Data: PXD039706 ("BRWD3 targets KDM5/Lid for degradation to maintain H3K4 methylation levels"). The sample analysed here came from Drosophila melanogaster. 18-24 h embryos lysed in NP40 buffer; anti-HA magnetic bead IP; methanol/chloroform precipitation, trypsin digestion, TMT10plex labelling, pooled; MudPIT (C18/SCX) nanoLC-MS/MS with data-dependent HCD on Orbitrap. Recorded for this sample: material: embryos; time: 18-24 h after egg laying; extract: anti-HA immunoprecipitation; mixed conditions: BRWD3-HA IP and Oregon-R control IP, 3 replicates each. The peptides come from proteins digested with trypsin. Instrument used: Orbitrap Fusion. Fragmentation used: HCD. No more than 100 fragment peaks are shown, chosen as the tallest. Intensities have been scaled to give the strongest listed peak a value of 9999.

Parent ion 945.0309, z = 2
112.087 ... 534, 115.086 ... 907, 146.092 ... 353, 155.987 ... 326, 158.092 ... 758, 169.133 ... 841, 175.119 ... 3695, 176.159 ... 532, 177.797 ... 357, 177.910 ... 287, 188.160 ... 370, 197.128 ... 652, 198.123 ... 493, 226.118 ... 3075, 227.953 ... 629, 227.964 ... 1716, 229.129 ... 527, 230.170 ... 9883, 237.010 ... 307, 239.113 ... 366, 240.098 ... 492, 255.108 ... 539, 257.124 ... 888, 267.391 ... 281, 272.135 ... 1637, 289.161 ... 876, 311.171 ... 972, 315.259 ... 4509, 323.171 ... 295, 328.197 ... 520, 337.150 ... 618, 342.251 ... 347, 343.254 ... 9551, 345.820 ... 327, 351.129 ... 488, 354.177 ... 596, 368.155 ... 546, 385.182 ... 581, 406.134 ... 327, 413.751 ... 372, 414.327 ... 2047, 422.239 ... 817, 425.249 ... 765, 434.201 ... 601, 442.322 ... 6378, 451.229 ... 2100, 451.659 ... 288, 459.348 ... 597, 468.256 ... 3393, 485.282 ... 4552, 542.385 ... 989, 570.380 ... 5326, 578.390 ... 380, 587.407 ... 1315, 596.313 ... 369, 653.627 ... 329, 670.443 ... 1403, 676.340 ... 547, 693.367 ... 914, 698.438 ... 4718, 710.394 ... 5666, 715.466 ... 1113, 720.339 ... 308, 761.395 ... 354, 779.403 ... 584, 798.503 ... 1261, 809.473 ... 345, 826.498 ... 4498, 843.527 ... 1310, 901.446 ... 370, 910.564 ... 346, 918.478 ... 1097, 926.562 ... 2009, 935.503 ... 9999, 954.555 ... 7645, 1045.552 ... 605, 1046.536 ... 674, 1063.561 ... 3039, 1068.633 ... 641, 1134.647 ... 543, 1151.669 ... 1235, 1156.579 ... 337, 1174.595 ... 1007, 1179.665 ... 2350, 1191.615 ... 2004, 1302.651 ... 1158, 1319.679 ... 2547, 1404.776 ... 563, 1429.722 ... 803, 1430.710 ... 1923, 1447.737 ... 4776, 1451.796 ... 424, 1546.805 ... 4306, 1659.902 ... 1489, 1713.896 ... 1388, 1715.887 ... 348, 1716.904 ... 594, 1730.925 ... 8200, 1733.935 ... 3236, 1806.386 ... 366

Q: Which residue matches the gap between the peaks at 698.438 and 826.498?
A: Here the gap is 128.060, a match for glutamine (Q) with its residue mass of 128.059.

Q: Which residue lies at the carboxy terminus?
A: Arginine, i.e. R.

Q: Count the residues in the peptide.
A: The peptide has 14 residues.

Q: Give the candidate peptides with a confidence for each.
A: [+229.1629]-LVQQQQPQPQPVNR - 0.99

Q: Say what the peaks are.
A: 935.50: y8, 230.17: whole tag, 343.25: b1, 954.56: b6, 442.32: b2, 710.39: y6, 570.38: b3, 1447.74: y12, 698.44: b4, 485.28: y4, 315.26: a1, 826.50: b5, 1546.81: y13, 175.12: y1, 468.26: y8++, 226.12: int(QP), 1063.56: y9, 1319.68: y11, 1179.67: b8, 451.23: int(QPQP), 414.33: a2, 926.56: a6, 1191.62: y10, 1430.71: y12-NH3, 272.14: y2-NH3, 670.44: a4, 798.50: a5, 1151.67: a8, 1302.65: y11-NH3, 918.48: y8-NH3, 1174.60: y10-NH3, 542.39: a3, 311.17: int(PVN), 693.37: y6-NH3, 257.12: int(QQ), 289.16: y2, 169.13: int(PV-CO), 422.24: int(PQPV), 158.09: y1-NH3, 1046.54: y9-NH3, 197.13: int(PV), 354.18: int(QQP), 385.18: int(QQQ), 1404.78: b10, 112.09: Imm-R-NH3, 229.13: int(QQ-CO), 198.12: int(QP-CO), 596.31: y10++, 809.47: b5-NH3, 323.17: int(PQP)